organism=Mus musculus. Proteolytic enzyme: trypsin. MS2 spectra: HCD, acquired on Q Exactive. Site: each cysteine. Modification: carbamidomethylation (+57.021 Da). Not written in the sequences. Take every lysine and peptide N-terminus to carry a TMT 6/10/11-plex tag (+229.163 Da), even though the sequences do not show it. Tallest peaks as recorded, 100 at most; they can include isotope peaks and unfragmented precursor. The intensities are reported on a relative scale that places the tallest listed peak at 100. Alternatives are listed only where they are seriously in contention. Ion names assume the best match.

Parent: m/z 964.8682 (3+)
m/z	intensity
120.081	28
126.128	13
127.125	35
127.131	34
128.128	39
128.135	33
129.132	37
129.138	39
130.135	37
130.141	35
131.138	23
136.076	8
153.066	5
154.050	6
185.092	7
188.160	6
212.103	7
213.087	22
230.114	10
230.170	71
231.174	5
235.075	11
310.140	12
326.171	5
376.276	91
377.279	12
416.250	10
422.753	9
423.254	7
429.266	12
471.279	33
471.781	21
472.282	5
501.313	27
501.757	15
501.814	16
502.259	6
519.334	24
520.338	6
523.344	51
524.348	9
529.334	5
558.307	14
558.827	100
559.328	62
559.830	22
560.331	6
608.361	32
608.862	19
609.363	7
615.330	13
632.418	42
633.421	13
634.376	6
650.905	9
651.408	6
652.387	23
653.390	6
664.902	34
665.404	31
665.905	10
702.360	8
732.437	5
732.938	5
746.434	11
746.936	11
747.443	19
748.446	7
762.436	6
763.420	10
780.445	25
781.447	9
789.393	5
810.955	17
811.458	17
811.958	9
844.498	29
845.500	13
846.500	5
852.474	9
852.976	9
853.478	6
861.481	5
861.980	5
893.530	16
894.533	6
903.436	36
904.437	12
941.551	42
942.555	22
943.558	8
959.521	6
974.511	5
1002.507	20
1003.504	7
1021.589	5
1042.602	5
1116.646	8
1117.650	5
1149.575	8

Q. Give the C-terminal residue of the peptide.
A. That is lysine (K).

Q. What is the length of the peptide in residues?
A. Its length is 18 residues.

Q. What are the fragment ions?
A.
y1: 376.276
y2: 519.334
y3: 632.418
y4: 747.443
y5: 844.498
y5++: 422.753
y6: 941.551
y6++: 471.279
y7: 1042.602
b1: 416.250
b2: 529.334
b4++: 501.313
b5: 1116.646
b5++: 558.827
b6++: 608.361
b7++: 664.902
b8++: 746.434
b9++: 810.955
b10++: 861.481
b10-H2O++: 852.474
internal PD-CO: 185.092
internal PD: 213.087
internal PPD: 310.140
internal PDL: 326.171
immonium Y: 136.076
cleaved tag: 230.170
tag reporter: 126.128
tag reporter: 127.125
tag reporter: 127.131
tag reporter: 128.128
tag reporter: 128.135
tag reporter: 129.132
tag reporter: 129.138
tag reporter: 130.135
tag reporter: 130.141
tag reporter: 131.138
cleaved tag isotope: 231.174
y1 isotope: 377.279
y5++ isotope: 423.254
y6++ isotope: 471.781
y6++ 2nd isotope: 472.282
b4++ isotope: 501.814
y2 isotope: 520.338
b5++ isotope: 559.328
b5++ 2nd isotope: 559.830
b5++ 3rd isotope: 560.331
b6++ isotope: 608.862
b6++ 2nd isotope: 609.363
y3 isotope: 633.421
b7++ isotope: 665.404
b7++ 2nd isotope: 665.905
b8++ isotope: 746.936
y4 isotope: 748.446
b9++ isotope: 811.458
b9++ 2nd isotope: 811.958
y5 isotope: 845.500
y5 2nd isotope: 846.500
b10-H2O++ isotope: 852.976
b10-H2O++ 2nd isotope: 853.478
b10++ isotope: 861.980
y6 isotope: 942.555
y6 2nd isotope: 943.558
b5 isotope: 1117.650

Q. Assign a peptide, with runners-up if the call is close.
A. WLKDDVLYETETPPDLE[Methyl]K
Assignment confidence: 0.90

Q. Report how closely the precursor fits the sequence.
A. Computed m/z 964.8665, giving +1.8 ppm error.

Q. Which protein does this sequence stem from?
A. Myomesin 2 (Myom2, Q14BI5), residues 1163 to 1180.

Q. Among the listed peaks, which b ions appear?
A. b1, b2, b4, b5, b6, b7, b8, b9 and b10.

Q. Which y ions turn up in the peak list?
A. y1, y2, y3, y4, y5, y6 and y7.